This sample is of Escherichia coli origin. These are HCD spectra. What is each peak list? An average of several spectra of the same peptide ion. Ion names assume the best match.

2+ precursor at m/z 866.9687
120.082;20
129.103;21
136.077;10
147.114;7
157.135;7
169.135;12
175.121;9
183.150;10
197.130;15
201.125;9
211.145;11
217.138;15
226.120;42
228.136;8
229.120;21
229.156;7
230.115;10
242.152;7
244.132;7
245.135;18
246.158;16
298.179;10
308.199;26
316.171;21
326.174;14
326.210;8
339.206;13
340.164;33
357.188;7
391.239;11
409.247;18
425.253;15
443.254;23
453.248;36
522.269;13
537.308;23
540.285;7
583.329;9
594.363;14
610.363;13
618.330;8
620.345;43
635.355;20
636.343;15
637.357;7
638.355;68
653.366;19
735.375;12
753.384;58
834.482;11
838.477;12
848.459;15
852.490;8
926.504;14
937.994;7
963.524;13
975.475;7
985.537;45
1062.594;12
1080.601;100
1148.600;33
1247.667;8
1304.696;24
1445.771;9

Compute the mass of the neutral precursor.
With 1.00728 as the proton mass, (m/z − 1.00728) × 2 = 1731.923 Da.

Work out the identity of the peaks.
175.121: y1 +R; 246.158: y2 +A; 985.537: y9; 1148.600: y10 +Y; 1247.667: y11 +V; 1304.696: y12 +G; 245.135: b2 +ML; 316.171: b3 +A; 217.138: a2; 136.077: imm Y

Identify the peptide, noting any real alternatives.
#1 MLALGVYPEITLADAR: firm, 99%